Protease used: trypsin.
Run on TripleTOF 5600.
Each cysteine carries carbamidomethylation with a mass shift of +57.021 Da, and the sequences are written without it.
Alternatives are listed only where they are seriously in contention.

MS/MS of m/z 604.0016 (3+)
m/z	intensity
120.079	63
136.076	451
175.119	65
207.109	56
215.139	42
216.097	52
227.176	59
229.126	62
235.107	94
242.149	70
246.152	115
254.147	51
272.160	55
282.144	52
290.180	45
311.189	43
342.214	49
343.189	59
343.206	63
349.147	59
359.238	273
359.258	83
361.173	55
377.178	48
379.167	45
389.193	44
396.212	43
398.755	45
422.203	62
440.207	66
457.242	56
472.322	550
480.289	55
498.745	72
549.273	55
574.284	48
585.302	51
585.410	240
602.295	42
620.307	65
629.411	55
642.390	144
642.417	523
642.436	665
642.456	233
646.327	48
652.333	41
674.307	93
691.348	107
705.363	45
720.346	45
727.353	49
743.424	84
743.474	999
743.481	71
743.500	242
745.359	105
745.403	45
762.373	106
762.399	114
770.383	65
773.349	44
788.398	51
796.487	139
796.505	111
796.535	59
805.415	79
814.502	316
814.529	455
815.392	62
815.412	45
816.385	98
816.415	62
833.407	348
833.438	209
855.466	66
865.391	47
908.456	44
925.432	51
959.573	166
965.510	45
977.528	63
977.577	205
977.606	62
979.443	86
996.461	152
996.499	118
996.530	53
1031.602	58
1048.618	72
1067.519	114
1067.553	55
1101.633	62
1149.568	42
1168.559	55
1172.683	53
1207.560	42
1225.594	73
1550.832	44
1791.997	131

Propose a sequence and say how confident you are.
* AGLTNYAAAYATGLLLAR (prob. 99%)

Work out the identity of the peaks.
136.08 (imm Y), 175.12 (y1), 215.14 (internal LT), 216.10 (internal TN), 227.18 (internal LL), 229.13 (y2-NH3), 235.11 (internal YA), 242.15 (b3), 246.15 (y2), 272.16 (internal GLT), 342.21 (y3-NH3), 349.15 (internal NYA), 359.24 (y3), 377.18 (internal YAAA), 398.76 (y8-H2O++), 440.21 (b5-NH3), 457.24 (b5), 472.32 (y4), 480.29 (y9-H2O++), 585.41 (y5), 602.30 (b6-H2O), 620.31 (b6), 642.44 (y6), 674.31 (b7-NH3), 691.35 (b7), 743.47 (y7), 745.36 (b8-NH3), 762.37 (b8), 796.51 (y8-H2O), 805.42 (a9), 814.50 (y8), 815.41 (b9-H2O), 816.39 (b9-NH3), 833.41 (b9), 959.57 (y9-H2O), 977.58 (y9), 979.44 (b10-NH3), 996.46 (b10), 1031.60 (y10-NH3), 1048.62 (y10), 1067.52 (b11), 1101.63 (y11-H2O), 1168.56 (b12), 1172.68 (y12-H2O), 1207.56 (b13-H2O), 1225.59 (b13), 1550.83 (y15-H2O)

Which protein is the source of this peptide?
Large ribosomal subunit protein uL18 (A0A0K0E6Q8), residues 90 to 107 (other genes whose proteins hold it: 1).